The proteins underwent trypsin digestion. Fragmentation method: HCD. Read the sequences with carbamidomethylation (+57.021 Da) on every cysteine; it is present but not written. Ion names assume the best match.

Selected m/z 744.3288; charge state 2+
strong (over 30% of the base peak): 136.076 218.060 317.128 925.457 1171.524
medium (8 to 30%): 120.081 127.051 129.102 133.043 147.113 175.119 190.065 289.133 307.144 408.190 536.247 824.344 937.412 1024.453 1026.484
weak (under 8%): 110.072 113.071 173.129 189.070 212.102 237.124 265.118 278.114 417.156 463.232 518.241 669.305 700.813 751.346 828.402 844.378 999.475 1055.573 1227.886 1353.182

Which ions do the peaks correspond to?
* 120.081 = F immonium
* 129.102 = y1-H2O
* 133.043 = a1
* 147.113 = y1
* 190.065 = a2
* 218.060 = b2
* 289.133 = a3
* 307.144 = y2
* 317.128 = b3
* 408.190 = y3
* 417.156 = int CQQ
* 518.241 = y4-H2O
* 536.247 = y4
* 824.344 = b7
* 1024.453 = y8
* 1171.524 = y9

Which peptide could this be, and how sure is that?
{"CGVFSICQQTCK": "very strong"}

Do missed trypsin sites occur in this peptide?
Count: 0.

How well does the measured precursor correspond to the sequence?
Theoretical m/z 744.3256; mass error +4.3 ppm.

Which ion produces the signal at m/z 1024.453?
Peak at m/z 1024.453, assigned y8: the last 8 residues (SICQQTCK), charge 1+.

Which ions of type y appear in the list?
y1, y2, y3, y4, y8 and y9.